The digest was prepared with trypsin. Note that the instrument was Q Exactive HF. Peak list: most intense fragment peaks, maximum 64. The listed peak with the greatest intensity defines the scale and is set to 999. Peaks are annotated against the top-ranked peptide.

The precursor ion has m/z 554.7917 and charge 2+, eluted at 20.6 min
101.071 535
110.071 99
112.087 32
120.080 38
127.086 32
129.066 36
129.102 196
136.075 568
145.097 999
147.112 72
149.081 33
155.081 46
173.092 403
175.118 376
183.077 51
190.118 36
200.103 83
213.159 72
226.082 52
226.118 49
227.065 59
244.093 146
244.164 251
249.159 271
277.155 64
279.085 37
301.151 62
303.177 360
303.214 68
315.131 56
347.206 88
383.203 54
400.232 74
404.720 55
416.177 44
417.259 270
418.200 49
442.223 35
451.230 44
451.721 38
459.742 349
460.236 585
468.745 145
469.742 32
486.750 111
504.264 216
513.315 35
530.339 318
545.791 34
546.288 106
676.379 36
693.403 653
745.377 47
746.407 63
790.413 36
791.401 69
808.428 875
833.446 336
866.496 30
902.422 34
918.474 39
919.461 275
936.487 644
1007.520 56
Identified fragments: y1 +R (175.118), y2 +K (303.214), y3 +N (417.259), y4 +L (530.339), y5 +Y (693.403), y5²⁺ (347.206), y6 +D (808.428), y6²⁺ (404.720), y7 +Q (936.487), y7²⁺ (468.745), y8 +A (1007.520), y8²⁺ (504.264), b2 +TA (173.092), b3 +Q (301.151), b4 +D (416.177), y3-NH3 (400.232), y4-NH3 (513.315), y5-NH3 (676.379), y6-H2O (790.413), y6-NH3 (791.401), y7-H2O (918.474), y7-NH3 (919.461), y7-H2O²⁺ (459.742), y7-NH3²⁺ (460.236), b2-H2O (155.081), a2 (145.097), p-H2O²⁺ (545.791), internal-AQ (200.103), internal-QD (244.093), internal-YL-CO (249.159), internal-YL (277.155), internal-AQD (315.131), immonium Q (101.071), immonium R-NH3 (112.087), immonium Y (136.075)
Ranking:
* TAQDYLNKR (confidence 99%)
Calculated mass: 1107.5673 Da; Error: +1.4 ppm; Intensity explained: 78%; Bonds covered: 8 of 8; Order not fixed by the main ion series: none